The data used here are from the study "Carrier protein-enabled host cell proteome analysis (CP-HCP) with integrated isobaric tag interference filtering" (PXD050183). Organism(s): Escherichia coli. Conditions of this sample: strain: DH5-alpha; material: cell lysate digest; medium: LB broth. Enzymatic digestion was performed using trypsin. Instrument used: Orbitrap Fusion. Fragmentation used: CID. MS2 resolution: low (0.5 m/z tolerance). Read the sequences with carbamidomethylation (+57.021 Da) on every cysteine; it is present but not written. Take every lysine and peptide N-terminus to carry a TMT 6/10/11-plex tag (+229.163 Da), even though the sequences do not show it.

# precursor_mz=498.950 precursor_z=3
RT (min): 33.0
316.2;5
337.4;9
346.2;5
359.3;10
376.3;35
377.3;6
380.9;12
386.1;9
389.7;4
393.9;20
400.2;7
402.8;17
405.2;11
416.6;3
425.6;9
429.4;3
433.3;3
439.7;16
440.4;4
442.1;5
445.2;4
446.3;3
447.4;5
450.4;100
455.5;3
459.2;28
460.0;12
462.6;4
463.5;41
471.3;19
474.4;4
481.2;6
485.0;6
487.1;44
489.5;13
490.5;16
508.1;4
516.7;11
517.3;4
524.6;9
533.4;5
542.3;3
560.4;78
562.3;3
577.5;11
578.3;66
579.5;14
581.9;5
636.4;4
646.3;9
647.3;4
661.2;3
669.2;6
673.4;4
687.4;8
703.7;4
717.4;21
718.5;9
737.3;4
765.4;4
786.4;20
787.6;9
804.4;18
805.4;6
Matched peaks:
y_1+ 376.3
y_2+ 463.5
y_3+ 578.3
b_4+ 646.3
b_5+ 717.4
b_6+ 804.4
b_6++ 402.8
b_7++ 459.2
b_8++ 516.7
b_9++ 560.4
y_4-H2O+ 673.4
y_5-H2O++ 380.9
b_6-H2O+ 786.4
b_6-H2O++ 393.9
b_7-H2O++ 450.4
b_5++ or y_1-NH3+ 359.3
y_1+ M+1 377.3
y_3+ M+1 579.5
b_4+ M+1 647.3
b_5+ M+1 718.5
b_6-H2O+ M+1 787.6
b_6+ M+1 805.4
Interpretation: DGMLASLDSK (0.99)
Modified residues: only the fixed ones
Calculated monoisotopic mass: 1493.8165 Da
Explained intensity: 63%
Cleavages seen: 6 of 9
Taxon: Escherichia coli
Stretches of unproven order: D1-L4